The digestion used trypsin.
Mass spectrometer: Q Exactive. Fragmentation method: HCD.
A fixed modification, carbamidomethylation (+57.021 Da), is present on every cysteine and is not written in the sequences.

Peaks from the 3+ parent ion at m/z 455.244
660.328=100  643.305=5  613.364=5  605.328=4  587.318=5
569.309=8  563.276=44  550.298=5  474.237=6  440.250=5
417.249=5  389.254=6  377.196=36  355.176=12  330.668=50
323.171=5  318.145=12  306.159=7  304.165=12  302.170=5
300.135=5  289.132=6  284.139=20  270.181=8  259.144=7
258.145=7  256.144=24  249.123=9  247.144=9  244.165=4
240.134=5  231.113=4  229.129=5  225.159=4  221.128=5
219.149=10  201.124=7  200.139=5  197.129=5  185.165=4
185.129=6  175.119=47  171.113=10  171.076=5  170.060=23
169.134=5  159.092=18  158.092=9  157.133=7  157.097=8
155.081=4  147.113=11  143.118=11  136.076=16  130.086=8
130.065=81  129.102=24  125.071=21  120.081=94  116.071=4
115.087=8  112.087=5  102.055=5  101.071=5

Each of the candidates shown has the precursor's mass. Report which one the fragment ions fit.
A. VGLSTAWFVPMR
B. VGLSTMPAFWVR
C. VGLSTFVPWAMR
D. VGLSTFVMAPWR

(C)
Match counts for b and y ions: 4 for A, 4 for B, 9 for C and 6 for D.

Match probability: 0.99
Identified fragments: 112.09: immonium R-NH3; 120.08: immonium F; 129.10: a2; 143.12: int(GL-CO); 157.10: b2; 158.09: y1-NH3; 159.09: immonium W; 169.13: int(VP-CO); 171.11: int(GL); 175.12: y1; 197.13: int(VP); 201.12: int(LS); 219.15: int(FV-CO); 221.13: int(TF-CO); 231.11: int(TF-H2O); 240.13: int(GLS-H2O); 247.14: int(FV); 249.12: int(TF); 256.14: int(PW-CO); 258.15: int(GLS); 270.18: b3; 284.14: int(PW); 289.13: y2-NH3; 302.17: int(LST); 306.16: y2; 330.67: y5++; 355.18: int(PWA); 377.20: y3; 440.25: b5-H2O; 563.28: y4; 587.32: b6-H2O; 605.33: b6; 643.31: y5-NH3; 660.33: y5